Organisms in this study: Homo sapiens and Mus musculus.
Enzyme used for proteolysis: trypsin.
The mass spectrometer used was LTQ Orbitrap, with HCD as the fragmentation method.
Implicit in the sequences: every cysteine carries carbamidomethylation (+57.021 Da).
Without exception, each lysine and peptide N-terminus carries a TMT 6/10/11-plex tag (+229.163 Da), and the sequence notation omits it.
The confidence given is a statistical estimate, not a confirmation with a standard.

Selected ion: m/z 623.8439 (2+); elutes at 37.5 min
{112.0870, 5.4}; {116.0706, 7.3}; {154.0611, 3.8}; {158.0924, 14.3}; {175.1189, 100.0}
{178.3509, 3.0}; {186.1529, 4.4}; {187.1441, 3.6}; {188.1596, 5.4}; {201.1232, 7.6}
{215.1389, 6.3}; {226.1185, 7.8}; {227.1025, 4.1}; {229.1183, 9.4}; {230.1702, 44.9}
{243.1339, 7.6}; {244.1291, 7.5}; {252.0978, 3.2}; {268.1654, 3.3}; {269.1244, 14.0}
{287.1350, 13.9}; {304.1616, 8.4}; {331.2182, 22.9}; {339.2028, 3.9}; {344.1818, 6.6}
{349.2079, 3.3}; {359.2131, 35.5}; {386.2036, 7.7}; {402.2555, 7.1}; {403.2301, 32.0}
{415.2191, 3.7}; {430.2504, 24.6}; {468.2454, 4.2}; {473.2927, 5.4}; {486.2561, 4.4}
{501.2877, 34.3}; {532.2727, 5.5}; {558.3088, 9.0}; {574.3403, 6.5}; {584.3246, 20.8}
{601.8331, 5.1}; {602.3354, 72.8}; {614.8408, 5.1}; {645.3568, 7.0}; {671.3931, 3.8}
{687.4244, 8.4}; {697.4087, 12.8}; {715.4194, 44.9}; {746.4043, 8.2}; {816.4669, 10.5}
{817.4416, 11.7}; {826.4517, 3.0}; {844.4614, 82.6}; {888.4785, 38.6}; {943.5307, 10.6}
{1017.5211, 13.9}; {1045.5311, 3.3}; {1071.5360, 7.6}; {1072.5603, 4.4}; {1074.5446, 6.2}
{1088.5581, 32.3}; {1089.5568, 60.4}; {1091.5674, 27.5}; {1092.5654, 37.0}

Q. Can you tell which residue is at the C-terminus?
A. Arginine (R).

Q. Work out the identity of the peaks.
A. 175.12: y1 | 304.16: y2 | 403.23: y3 | 532.27: y4 | 645.36: y5 | 746.40: y6 | 817.44: y7 | 888.48: y8 | 359.21: b1 | 430.25: b2 | 501.29: b3 | 602.34: b4 | 715.42: b5 | 844.46: b6 | 943.53: b7 | 158.09: y1-NH3 | 287.14: y2-NH3 | 386.20: y3-NH3 | 584.32: b4-H2O | 697.41: b5-H2O | 826.45: b6-H2O | 331.22: a1 | 402.26: a2 | 473.29: a3 | 574.34: a4 | 687.42: a5 | 816.47: a6 | 614.84: p-H2O++ | 187.14: int TL-CO | 201.12: int EV-CO | 215.14: int TL | 226.12: int AAT-H2O | 229.12: int EV | 243.13: int LE | 244.13: int AAT | 344.18: int TLE | 415.22: int ATLE | 112.09: immonium R-NH3 | 230.17: tag ion

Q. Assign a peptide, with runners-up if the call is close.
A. EAATLEVER
Estimated confidence: 99%

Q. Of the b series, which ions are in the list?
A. b1, b2, b3, b4, b5, b6 and b7.

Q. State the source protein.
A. Hepatoma-derived growth factor (HDGF, P51858, Homo sapiens), residues 181 to 189.

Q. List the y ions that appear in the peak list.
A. y1, y2, y3, y4, y5, y6, y7 and y8.

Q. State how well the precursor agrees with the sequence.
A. The theoretical value, m/z 623.8457, yields a relative error of -2.8 ppm.